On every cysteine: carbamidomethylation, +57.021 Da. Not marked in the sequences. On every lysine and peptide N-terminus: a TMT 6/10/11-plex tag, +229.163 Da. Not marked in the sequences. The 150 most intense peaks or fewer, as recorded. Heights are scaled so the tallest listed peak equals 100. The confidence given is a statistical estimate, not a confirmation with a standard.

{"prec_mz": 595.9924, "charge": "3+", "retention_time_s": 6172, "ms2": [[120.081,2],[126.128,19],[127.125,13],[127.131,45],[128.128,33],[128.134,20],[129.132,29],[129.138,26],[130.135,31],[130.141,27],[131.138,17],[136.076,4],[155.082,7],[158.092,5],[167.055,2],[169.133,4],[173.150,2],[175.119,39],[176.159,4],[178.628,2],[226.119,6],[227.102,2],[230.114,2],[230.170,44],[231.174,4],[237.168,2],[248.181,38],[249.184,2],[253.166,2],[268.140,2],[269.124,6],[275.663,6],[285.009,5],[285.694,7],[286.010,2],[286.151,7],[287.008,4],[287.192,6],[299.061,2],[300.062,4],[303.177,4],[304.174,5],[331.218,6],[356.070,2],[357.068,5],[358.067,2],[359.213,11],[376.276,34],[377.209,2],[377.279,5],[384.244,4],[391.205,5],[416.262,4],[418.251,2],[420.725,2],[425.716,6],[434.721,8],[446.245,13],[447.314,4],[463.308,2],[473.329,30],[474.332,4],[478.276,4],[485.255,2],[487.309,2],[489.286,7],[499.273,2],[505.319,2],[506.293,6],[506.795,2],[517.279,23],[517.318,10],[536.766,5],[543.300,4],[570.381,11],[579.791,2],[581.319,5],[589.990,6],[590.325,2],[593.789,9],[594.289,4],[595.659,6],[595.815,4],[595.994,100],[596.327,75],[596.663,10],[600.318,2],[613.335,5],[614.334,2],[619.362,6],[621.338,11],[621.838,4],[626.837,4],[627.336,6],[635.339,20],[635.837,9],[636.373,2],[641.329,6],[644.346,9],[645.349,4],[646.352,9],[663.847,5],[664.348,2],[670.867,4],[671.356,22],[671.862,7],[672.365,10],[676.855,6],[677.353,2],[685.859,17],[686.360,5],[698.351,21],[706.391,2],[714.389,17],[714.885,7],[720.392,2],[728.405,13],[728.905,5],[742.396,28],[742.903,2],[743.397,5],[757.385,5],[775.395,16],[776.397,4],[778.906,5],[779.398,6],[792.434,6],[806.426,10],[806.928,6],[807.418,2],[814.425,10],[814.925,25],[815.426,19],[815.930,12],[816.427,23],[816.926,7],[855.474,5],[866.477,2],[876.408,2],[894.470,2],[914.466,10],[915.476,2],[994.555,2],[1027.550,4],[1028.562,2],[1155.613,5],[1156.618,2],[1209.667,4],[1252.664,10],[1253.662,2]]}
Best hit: ESAPGALREETLQR - 0.99
Mods: only the fixed ones; Molecular formula: C72[13C]4H129N22[15N]O26; Calculated mass: 1784.9584 Da; Precursor mass error: -1.7 ppm; Intensity explained: 62%; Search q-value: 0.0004; Protein match: Glutathione hydrolase 7 (GGT7, Q9UJ14); Position in protein: 207-220; Measured neutral mass: 1784.955 Da; Residues the ladder does not order: P4-G5
Fragment matches:
mz,ion
126.13,tag reporter
127.13,tag reporter
127.13,tag reporter
128.13,tag reporter
128.13,tag reporter
129.13,tag reporter
129.14,tag reporter
130.14,tag reporter
130.14,tag reporter
131.14,tag reporter
155.08,int PG
158.09,y1-NH3+
175.12,y1+
226.12,int APG
230.17,tag ion
231.17,tag ion M+1
286.15,y2-NH3+
303.18,y2+
331.22,a1+
359.21,b1+
416.26,y3+
418.25,a2+
446.25,b2+
489.29,a3+
499.27,b3-H2O+
506.29,b8++
506.80,b8++ M+1
517.28,b3+
589.99,precursor-H2O+++
590.33,precursor-H2O+++ M+1
595.99,precursor+++
596.33,precursor+++ M+1
596.66,precursor+++ M+2
626.84,y11-NH3++
635.34,b10++
635.84,b10++ M+1
646.35,y5+
670.87,y12++
671.36,b5+
672.37,b5+ M+1
676.86,b11-H2O++
677.35,b11-H2O++ M+1
685.86,b11++
686.36,b11++ M+1
714.39,y13++
714.89,y13++ M+1
742.40,b6+
743.40,b6+ M+1
757.39,y6-H2O+
775.40,y6+
776.40,y6+ M+1
806.43,b13++
806.93,b13++ M+1
855.47,b7+
914.47,y7-NH3+
915.48,y7-NH3+ M+1
994.56,b8-NH3+
1027.55,y8-NH3+
1028.56,y8-NH3+ M+1
1155.61,y10-NH3+
1156.62,y10-NH3+ M+1
1252.66,y11-NH3+
1253.66,y11-NH3+ M+1

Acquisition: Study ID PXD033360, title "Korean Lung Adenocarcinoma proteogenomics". Sample organism: Homo sapiens. Peptides were generated by digestion with trypsin. These are HCD spectra acquired on Q Exactive.